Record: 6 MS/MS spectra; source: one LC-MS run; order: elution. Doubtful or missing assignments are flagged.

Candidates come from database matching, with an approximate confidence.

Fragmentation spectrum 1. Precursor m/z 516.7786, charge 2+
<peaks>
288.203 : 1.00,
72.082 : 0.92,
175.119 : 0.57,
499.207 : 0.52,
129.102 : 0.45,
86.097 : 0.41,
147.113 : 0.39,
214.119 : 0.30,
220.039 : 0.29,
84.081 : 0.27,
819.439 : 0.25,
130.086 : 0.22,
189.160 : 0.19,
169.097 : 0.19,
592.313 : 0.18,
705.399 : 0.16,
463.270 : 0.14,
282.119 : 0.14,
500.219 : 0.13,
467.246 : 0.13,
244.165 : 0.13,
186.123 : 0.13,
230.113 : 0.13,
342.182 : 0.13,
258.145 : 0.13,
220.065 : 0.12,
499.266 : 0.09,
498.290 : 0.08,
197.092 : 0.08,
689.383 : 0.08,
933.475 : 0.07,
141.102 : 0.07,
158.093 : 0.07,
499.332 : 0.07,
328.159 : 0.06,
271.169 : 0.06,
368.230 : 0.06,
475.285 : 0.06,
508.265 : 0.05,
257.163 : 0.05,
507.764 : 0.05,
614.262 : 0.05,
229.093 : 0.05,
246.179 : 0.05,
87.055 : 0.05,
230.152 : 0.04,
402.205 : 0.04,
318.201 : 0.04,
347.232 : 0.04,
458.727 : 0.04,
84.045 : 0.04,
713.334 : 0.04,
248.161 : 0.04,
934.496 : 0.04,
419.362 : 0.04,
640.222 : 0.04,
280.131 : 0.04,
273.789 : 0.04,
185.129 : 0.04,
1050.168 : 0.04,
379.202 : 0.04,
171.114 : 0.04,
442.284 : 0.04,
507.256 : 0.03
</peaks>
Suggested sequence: VNNLEK[+57.0215]MK, 0.75 / something unlisted, 0.25
Precursor neutral mass: 1031.543 Da
Matched peaks:
<peaks>
288.203 : 1.00 <?>,
72.082 : 0.92 <imm(V)>,
175.119 : 0.57 <?>,
499.207 : 0.52 <?>,
129.102 : 0.45 <y1-H2O>,
86.097 : 0.41 <imm(L/I)>,
147.113 : 0.39 <y1>,
214.119 : 0.30 <b2>,
220.039 : 0.29 <?>,
84.081 : 0.27 <imm(K-NH3)>,
819.439 : 0.25 <y6>,
130.086 : 0.22 <y1-NH3>,
189.160 : 0.19 <?>,
169.097 : 0.19 <?>,
592.313 : 0.18 <y4>,
705.399 : 0.16 <y5>,
463.270 : 0.14 <y3>,
282.119 : 0.14 <?>,
500.219 : 0.13 <?>,
467.246 : 0.13 <y7++>,
244.165 : 0.13 <?>,
186.123 : 0.13 <a2>,
230.113 : 0.13 <?>,
342.182 : 0.13 <?>,
258.145 : 0.13 <?>,
220.065 : 0.12 <?>,
499.266 : 0.09 <?>,
498.290 : 0.08 <?>,
197.092 : 0.08 <b2-NH3>,
689.383 : 0.08 <?>,
933.475 : 0.07 <y7>,
141.102 : 0.07 <?>,
158.093 : 0.07 <?>,
499.332 : 0.07 <?>,
328.159 : 0.06 <b3>,
271.169 : 0.06 <?>,
368.230 : 0.06 <?>,
475.285 : 0.06 <?>,
508.265 : 0.05 <precursor-NH3++>,
257.163 : 0.05 <?>,
507.764 : 0.05 <?>,
614.262 : 0.05 <?>,
229.093 : 0.05 <?>,
246.179 : 0.05 <?>,
87.055 : 0.05 <imm(N)>,
230.152 : 0.04 <?>,
402.205 : 0.04 <?>,
318.201 : 0.04 <?>,
347.232 : 0.04 <?>,
458.727 : 0.04 <y7-NH3++>,
84.045 : 0.04 <imm(E-H2O)>,
713.334 : 0.04 <?>,
248.161 : 0.04 <?>,
934.496 : 0.04 <?>,
419.362 : 0.04 <?>,
640.222 : 0.04 <?>,
280.131 : 0.04 <?>,
273.789 : 0.04 <?>,
185.129 : 0.04 <?>,
1050.168 : 0.04 <?>,
379.202 : 0.04 <?>,
171.114 : 0.04 <?>,
442.284 : 0.04 <?>,
507.256 : 0.03 <?>
</peaks>

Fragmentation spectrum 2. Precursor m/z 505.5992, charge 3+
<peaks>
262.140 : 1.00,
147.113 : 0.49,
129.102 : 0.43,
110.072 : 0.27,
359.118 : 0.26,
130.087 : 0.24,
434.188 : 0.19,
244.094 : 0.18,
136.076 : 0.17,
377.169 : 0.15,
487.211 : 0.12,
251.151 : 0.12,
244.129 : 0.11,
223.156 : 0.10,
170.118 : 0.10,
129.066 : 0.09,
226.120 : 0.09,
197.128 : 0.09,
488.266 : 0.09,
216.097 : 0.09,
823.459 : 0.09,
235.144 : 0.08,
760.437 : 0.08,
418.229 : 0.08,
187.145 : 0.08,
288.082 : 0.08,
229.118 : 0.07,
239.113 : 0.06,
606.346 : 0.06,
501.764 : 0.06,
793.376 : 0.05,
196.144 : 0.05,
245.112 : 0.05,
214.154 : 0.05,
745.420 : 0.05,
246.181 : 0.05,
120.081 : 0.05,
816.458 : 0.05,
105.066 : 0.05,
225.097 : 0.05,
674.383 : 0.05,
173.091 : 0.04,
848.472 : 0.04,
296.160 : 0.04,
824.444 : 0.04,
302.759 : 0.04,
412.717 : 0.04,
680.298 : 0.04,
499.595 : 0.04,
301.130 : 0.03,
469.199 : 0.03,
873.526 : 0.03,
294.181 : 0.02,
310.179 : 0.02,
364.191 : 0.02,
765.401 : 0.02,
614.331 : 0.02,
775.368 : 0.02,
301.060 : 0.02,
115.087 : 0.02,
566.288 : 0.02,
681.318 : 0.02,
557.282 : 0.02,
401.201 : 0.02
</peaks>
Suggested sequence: QLAAEGEAAK[+57.0215]APSSK, 0.75 / something unlisted, 0.25
Precursor neutral mass: 1513.776 Da
Matched peaks:
<peaks>
262.140 : 1.00 <?>,
147.113 : 0.49 <y1>,
129.102 : 0.43 <y1-H2O>,
110.072 : 0.27 <?>,
359.118 : 0.26 <?>,
130.087 : 0.24 <y1-NH3>,
434.188 : 0.19 <?>,
244.094 : 0.18 <?>,
136.076 : 0.17 <?>,
377.169 : 0.15 <?>,
487.211 : 0.12 <?>,
251.151 : 0.12 <?>,
244.129 : 0.11 <?>,
223.156 : 0.10 <?>,
170.118 : 0.10 <?>,
129.066 : 0.09 <?>,
226.120 : 0.09 <?>,
197.128 : 0.09 <?>,
488.266 : 0.09 <?>,
216.097 : 0.09 <?>,
823.459 : 0.09 <?>,
235.144 : 0.08 <?>,
760.437 : 0.08 <?>,
418.229 : 0.08 <y4>,
187.145 : 0.08 <?>,
288.082 : 0.08 <?>,
229.118 : 0.07 <?>,
239.113 : 0.06 <?>,
606.346 : 0.06 <?>,
501.764 : 0.06 <y10++>,
793.376 : 0.05 <?>,
196.144 : 0.05 <?>,
245.112 : 0.05 <?>,
214.154 : 0.05 <a2>,
745.420 : 0.05 <y7>,
246.181 : 0.05 <?>,
120.081 : 0.05 <?>,
816.458 : 0.05 <y8>,
105.066 : 0.05 <?>,
225.097 : 0.05 <?>,
674.383 : 0.05 <y6>,
173.091 : 0.04 <?>,
848.472 : 0.04 <?>,
296.160 : 0.04 <b3-NH3>,
824.444 : 0.04 <?>,
302.759 : 0.04 <?>,
412.717 : 0.04 <?>,
680.298 : 0.04 <?>,
499.595 : 0.04 <precursor-H2O+++>,
301.130 : 0.03 <?>,
469.199 : 0.03 <?>,
873.526 : 0.03 <?>,
294.181 : 0.02 <?>,
310.179 : 0.02 <?>,
364.191 : 0.02 <?>,
765.401 : 0.02 <?>,
614.331 : 0.02 <?>,
775.368 : 0.02 <?>,
301.060 : 0.02 <?>,
115.087 : 0.02 <?>,
566.288 : 0.02 <y11++>,
681.318 : 0.02 <b7-H2O>,
557.282 : 0.02 <y11-H2O++>,
401.201 : 0.02 <y4-NH3>
</peaks>

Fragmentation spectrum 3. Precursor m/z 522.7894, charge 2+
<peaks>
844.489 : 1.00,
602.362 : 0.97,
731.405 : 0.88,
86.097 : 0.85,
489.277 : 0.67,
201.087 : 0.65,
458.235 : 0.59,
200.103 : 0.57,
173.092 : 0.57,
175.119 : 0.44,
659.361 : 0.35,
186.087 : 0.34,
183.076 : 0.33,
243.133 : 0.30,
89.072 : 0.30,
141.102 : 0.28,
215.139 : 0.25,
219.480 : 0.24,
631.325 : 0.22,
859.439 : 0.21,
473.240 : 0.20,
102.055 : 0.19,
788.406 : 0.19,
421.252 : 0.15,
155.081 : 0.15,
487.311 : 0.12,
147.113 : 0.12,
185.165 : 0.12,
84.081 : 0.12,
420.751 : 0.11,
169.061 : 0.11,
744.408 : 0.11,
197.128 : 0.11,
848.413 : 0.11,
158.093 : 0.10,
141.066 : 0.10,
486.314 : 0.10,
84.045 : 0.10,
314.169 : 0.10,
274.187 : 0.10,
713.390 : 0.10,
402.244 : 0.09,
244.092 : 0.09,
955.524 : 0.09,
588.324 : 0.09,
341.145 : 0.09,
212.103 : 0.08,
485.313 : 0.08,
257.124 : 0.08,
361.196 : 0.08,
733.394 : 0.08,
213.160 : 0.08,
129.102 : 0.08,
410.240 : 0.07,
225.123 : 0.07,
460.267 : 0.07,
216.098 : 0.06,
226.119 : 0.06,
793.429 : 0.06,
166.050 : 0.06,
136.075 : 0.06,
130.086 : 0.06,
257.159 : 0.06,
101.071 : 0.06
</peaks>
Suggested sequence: AQ[+0.9840]LELSQVR, 0.90 / AQLELSQVR picked at isotope +1, 0.05
Either deamidation, or the instrument picked a heavier isotope.
Precursor neutral mass: 1043.564 Da
Matched peaks (first sequence):
<peaks>
844.489 : 1.00 <y7>,
602.362 : 0.97 <y5>,
731.405 : 0.88 <y6>,
86.097 : 0.85 <imm(L/I)>,
489.277 : 0.67 <y4>,
201.087 : 0.65 <b2>,
458.235 : 0.59 <?>,
200.103 : 0.57 <?>,
173.092 : 0.57 <a2>,
175.119 : 0.44 <y1>,
659.361 : 0.35 <?>,
186.087 : 0.34 <?>,
183.076 : 0.33 <b2-H2O>,
243.133 : 0.30 <internal Q[+0.9840]L>,
89.072 : 0.30 <?>,
141.102 : 0.28 <?>,
215.139 : 0.25 <internal Q[+0.9840]L-CO>,
219.480 : 0.24 <?>,
631.325 : 0.22 <?>,
859.439 : 0.21 <?>,
473.240 : 0.20 <?>,
102.055 : 0.19 <imm(E)>,
788.406 : 0.19 <?>,
421.252 : 0.15 <?>,
155.081 : 0.15 <?>,
487.311 : 0.12 <?>,
147.113 : 0.12 <?>,
185.165 : 0.12 <?>,
84.081 : 0.12 <?>,
420.751 : 0.11 <?>,
169.061 : 0.11 <?>,
744.408 : 0.11 <?>,
197.128 : 0.11 <?>,
848.413 : 0.11 <?>,
158.093 : 0.10 <y1-NH3>,
141.066 : 0.10 <?>,
486.314 : 0.10 <?>,
84.045 : 0.10 <imm(E-H2O)>,
314.169 : 0.10 <b3>,
274.187 : 0.10 <y2>,
713.390 : 0.10 <y6-H2O>,
402.244 : 0.09 <y3>,
244.092 : 0.09 <?>,
955.524 : 0.09 <y8-H2O>,
588.324 : 0.09 <?>,
341.145 : 0.09 <?>,
212.103 : 0.08 <?>,
485.313 : 0.08 <?>,
257.124 : 0.08 <?>,
361.196 : 0.08 <?>,
733.394 : 0.08 <?>,
213.160 : 0.08 <?>,
129.102 : 0.08 <?>,
410.240 : 0.07 <?>,
225.123 : 0.07 <?>,
460.267 : 0.07 <?>,
216.098 : 0.06 <internal SQ>,
226.119 : 0.06 <?>,
793.429 : 0.06 <?>,
166.050 : 0.06 <?>,
136.075 : 0.06 <?>,
130.086 : 0.06 <?>,
257.159 : 0.06 <y2-NH3>,
101.071 : 0.06 <imm(Q)>
</peaks>

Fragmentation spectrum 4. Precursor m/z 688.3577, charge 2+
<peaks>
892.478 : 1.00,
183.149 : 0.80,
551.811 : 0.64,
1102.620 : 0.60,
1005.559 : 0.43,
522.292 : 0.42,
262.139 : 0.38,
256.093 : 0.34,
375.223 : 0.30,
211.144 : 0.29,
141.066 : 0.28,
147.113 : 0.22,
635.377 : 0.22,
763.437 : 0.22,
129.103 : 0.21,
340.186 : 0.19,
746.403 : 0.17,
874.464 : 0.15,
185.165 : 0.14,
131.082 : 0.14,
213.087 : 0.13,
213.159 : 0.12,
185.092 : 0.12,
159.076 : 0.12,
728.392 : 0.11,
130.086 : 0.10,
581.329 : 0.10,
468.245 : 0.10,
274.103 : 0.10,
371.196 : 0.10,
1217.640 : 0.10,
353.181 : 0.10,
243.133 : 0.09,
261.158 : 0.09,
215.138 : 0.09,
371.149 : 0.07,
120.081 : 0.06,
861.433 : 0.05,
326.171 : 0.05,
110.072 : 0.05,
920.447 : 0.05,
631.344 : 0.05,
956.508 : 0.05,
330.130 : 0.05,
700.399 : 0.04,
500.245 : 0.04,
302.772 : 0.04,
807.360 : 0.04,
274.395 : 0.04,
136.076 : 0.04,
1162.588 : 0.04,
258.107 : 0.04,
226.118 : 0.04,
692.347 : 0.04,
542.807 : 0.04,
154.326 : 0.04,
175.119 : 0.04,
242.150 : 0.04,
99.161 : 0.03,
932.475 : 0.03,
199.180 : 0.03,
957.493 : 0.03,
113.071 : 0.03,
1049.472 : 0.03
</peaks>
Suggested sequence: ASDPIQ[+0.9840]QLFLDK, 0.99
Precursor neutral mass: 1374.701 Da
Matched peaks:
<peaks>
892.478 : 1.00 <y7>,
183.149 : 0.80 <internal PI-CO>,
551.811 : 0.64 <y9++>,
1102.620 : 0.60 <y9>,
1005.559 : 0.43 <y8>,
522.292 : 0.42 <y4>,
262.139 : 0.38 <y2>,
256.093 : 0.34 <b3-H2O>,
375.223 : 0.30 <y3>,
211.144 : 0.29 <internal PI>,
141.066 : 0.28 <b2-H2O>,
147.113 : 0.22 <y1>,
635.377 : 0.22 <y5>,
763.437 : 0.22 <y6>,
129.103 : 0.21 <y1-H2O>,
340.186 : 0.19 <internal PIQ[+0.9840]>,
746.403 : 0.17 <y6-NH3>,
874.464 : 0.15 <y7-H2O>,
185.165 : 0.14 <?>,
131.082 : 0.14 <a2>,
213.087 : 0.13 <internal DP>,
213.159 : 0.12 <?>,
185.092 : 0.12 <internal DP-CO>,
159.076 : 0.12 <b2>,
728.392 : 0.11 <?>,
130.086 : 0.10 <y1-NH3>,
581.329 : 0.10 <internal PIQ[+0.9840]QL>,
468.245 : 0.10 <internal PIQ[+0.9840]Q>,
274.103 : 0.10 <b3>,
371.196 : 0.10 <?>,
1217.640 : 0.10 <y10>,
353.181 : 0.10 <?>,
243.133 : 0.09 <internal IQ[+0.9840]>,
261.158 : 0.09 <internal LF>,
215.138 : 0.09 <internal IQ[+0.9840]-CO>,
371.149 : 0.07 <?>,
120.081 : 0.06 <imm(F)>,
861.433 : 0.05 <?>,
326.171 : 0.05 <internal DPI>,
110.072 : 0.05 <?>,
920.447 : 0.05 <?>,
631.344 : 0.05 <?>,
956.508 : 0.05 <?>,
330.130 : 0.05 <?>,
700.399 : 0.04 <?>,
500.245 : 0.04 <?>,
302.772 : 0.04 <?>,
807.360 : 0.04 <?>,
274.395 : 0.04 <?>,
136.076 : 0.04 <?>,
1162.588 : 0.04 <?>,
258.107 : 0.04 <internal Q[+0.9840]Q>,
226.118 : 0.04 <?>,
692.347 : 0.04 <?>,
542.807 : 0.04 <y9-H2O++>,
154.326 : 0.04 <?>,
175.119 : 0.04 <?>,
242.150 : 0.04 <internal QL>,
99.161 : 0.03 <?>,
932.475 : 0.03 <?>,
199.180 : 0.03 <?>,
957.493 : 0.03 <?>,
113.071 : 0.03 <?>,
1049.472 : 0.03 <?>
</peaks>

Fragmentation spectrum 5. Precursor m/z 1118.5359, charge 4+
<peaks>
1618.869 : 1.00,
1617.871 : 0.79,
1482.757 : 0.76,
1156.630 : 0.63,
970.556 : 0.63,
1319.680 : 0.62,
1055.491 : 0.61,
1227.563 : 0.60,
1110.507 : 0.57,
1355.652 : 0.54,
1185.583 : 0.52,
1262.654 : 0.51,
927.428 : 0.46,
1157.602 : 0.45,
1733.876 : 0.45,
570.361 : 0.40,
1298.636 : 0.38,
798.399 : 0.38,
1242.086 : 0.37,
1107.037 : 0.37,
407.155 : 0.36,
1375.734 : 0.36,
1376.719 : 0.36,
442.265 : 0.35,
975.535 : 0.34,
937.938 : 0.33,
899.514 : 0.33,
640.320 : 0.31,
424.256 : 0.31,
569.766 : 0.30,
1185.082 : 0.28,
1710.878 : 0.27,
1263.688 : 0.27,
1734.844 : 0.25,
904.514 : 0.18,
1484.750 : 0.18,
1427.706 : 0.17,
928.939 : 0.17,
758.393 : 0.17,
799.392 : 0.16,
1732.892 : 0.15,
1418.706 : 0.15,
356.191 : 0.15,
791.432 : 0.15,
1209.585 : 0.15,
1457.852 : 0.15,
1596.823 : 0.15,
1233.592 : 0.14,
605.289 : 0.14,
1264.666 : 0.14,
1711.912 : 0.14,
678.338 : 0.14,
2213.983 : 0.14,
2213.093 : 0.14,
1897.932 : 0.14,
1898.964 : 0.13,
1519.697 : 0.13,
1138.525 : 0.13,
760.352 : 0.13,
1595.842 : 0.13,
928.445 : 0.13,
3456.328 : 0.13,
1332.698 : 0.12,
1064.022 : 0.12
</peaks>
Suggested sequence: HLQNFSAEQTAQYDQLINGVSNDWDIYYWATEVKPTPK picked at isotope +1, 0.85 / HLQNFSAEQTAQYDQLIN[+0.9840]GVSNDWDIYYWATEVKPTPK, 0.05
Either deamidation, or the instrument picked a heavier isotope.
Precursor neutral mass: 4470.114 Da (M+1 peak)
Matched peaks (first sequence):
<peaks>
1618.869 : 1.00 <?>,
1617.871 : 0.79 <?>,
1482.757 : 0.76 <y12>,
1156.630 : 0.63 <y10>,
970.556 : 0.63 <y9>,
1319.680 : 0.62 <y11>,
1055.491 : 0.61 <b9>,
1227.563 : 0.60 <b11>,
1110.507 : 0.57 <?>,
1355.652 : 0.54 <b12>,
1185.583 : 0.52 <y20++ M+1>,
1262.654 : 0.51 <?>,
927.428 : 0.46 <b8>,
1157.602 : 0.45 <?>,
1733.876 : 0.45 <?>,
570.361 : 0.40 <y5>,
1298.636 : 0.38 <y22++>,
798.399 : 0.38 <b7>,
1242.086 : 0.37 <y21++>,
1107.037 : 0.37 <y18++>,
407.155 : 0.36 <internal QYD>,
1375.734 : 0.36 <?>,
1376.719 : 0.36 <?>,
442.265 : 0.35 <y4>,
975.535 : 0.34 <?>,
937.938 : 0.33 <b16++>,
899.514 : 0.33 <y8>,
640.320 : 0.31 <b5>,
424.256 : 0.31 <y4-H2O>,
569.766 : 0.30 <b10-H2O++>,
1185.082 : 0.28 <y20++>,
1710.878 : 0.27 <y14>,
1263.688 : 0.27 <?>,
1734.844 : 0.25 <?>,
904.514 : 0.18 <?>,
1484.750 : 0.18 <?>,
1427.706 : 0.17 <?>,
928.939 : 0.17 <b16-H2O++>,
758.393 : 0.17 <?>,
799.392 : 0.16 <?>,
1732.892 : 0.15 <?>,
1418.706 : 0.15 <?>,
356.191 : 0.15 <internal LQN>,
791.432 : 0.15 <?>,
1209.585 : 0.15 <b11-H2O>,
1457.852 : 0.15 <?>,
1596.823 : 0.15 <?>,
1233.592 : 0.14 <y21-NH3++>,
605.289 : 0.14 <b11-H2O++>,
1264.666 : 0.14 <?>,
1711.912 : 0.14 <?>,
678.338 : 0.14 <?>,
2213.983 : 0.14 <?>,
2213.093 : 0.14 <y18>,
1897.932 : 0.14 <?>,
1898.964 : 0.13 <?>,
1519.697 : 0.13 <?>,
1138.525 : 0.13 <b10-H2O>,
760.352 : 0.13 <?>,
1595.842 : 0.13 <y13>,
928.445 : 0.13 <?>,
3456.328 : 0.13 <?>,
1332.698 : 0.12 <?>,
1064.022 : 0.12 <?>
</peaks>

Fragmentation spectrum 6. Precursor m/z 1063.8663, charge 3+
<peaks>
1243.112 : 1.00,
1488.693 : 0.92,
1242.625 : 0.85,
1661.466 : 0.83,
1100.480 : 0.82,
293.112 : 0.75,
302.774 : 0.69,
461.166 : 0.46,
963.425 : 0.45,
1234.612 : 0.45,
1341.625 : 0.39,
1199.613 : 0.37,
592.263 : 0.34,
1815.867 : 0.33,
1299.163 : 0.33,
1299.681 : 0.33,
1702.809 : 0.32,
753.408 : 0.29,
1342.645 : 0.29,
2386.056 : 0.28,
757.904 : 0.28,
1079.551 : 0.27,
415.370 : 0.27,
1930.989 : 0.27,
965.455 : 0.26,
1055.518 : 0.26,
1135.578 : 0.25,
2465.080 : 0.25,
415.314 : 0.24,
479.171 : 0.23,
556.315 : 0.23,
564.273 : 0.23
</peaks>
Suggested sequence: EGYELISGALNLLNNVFGALHQENGSC[+57.0215]LR picked at isotope +1, 0.35 / EGYELISGALNLLNN[+0.9840]VFGALHQENGSC[+57.0215]LR, 0.30 / EGYELISGALNLLN[+0.9840]NVFGALHQENGSC[+57.0215]LR, 0.15 / EGYELISGALN[+0.9840]LLNNVFGALHQENGSC[+57.0215]LR, 0.10 / something unlisted, 0.10
Precursor neutral mass: 3188.577 Da (M+1 peak)
Matched peaks (first sequence):
<peaks>
1243.112 : 1.00 <?>,
1488.693 : 0.92 <y13>,
1242.625 : 0.85 <y23++>,
1661.466 : 0.83 <?>,
1100.480 : 0.82 <y9>,
293.112 : 0.75 <?>,
302.774 : 0.69 <?>,
461.166 : 0.46 <b4-H2O>,
963.425 : 0.45 <y8>,
1234.612 : 0.45 <?>,
1341.625 : 0.39 <y12>,
1199.613 : 0.37 <?>,
592.263 : 0.34 <b5>,
1815.867 : 0.33 <y16>,
1299.163 : 0.33 <b24++>,
1299.681 : 0.33 <?>,
1702.809 : 0.32 <?>,
753.408 : 0.29 <?>,
1342.645 : 0.29 <?>,
2386.056 : 0.28 <?>,
757.904 : 0.28 <?>,
1079.551 : 0.27 <?>,
415.370 : 0.27 <?>,
1930.989 : 0.27 <?>,
965.455 : 0.26 <?>,
1055.518 : 0.26 <?>,
1135.578 : 0.25 <?>,
2465.080 : 0.25 <?>,
415.314 : 0.24 <?>,
479.171 : 0.23 <b4>,
556.315 : 0.23 <?>,
564.273 : 0.23 <?>
</peaks>

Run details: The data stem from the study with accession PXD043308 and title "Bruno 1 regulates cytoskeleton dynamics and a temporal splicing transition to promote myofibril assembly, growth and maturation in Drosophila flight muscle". Sample species: Drosophila melanogaster. Sample details: material: flight muscle. Digestion protease: trypsin. Run on Q Exactive HF, fragmented with HCD.